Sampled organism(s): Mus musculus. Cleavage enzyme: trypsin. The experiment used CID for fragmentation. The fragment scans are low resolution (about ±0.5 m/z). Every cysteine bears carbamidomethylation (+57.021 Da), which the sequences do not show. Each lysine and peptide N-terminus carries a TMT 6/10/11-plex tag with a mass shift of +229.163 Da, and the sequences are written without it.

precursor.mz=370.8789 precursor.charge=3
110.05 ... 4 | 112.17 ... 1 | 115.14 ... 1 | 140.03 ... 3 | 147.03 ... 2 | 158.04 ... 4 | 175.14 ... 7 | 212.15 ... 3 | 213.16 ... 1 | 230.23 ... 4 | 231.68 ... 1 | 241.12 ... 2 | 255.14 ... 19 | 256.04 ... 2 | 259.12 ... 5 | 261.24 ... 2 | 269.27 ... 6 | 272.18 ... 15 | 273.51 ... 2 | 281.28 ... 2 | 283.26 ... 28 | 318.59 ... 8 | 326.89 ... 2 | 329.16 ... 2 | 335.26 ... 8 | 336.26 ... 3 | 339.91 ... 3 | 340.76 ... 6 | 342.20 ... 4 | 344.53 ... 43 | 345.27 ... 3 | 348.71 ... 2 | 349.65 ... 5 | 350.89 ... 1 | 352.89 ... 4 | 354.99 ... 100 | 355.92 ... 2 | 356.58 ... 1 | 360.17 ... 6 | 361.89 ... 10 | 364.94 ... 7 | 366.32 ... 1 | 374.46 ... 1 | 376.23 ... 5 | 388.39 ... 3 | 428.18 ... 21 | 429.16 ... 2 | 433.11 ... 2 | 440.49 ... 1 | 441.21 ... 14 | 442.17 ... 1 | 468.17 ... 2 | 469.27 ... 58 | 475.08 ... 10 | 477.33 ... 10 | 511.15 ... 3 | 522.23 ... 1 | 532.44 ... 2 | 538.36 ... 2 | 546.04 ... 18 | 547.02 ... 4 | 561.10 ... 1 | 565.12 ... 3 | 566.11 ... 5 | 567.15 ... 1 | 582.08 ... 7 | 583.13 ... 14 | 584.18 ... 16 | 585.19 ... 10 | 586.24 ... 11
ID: VVHADNAR
Estimated probability: 99%
Modified residues: only the fixed ones
Calculated monoisotopic mass: 1109.6144 Da
Bond coverage: 5 of 7
Observed mass: 1109.615 Da
Fragment annotation:
175.14 → y1 +R
360.17 → y3 +NA
475.08 → y4 +D
546.04 → y5 +A
428.18 → b2 +VV
565.12 → b3 +H
283.26 → b3 2+
318.59 → b4 2+ +A
376.23 → b5 2+ +D
110.05 → H immonium
429.16 → b2 iso1
547.02 → y5 iso1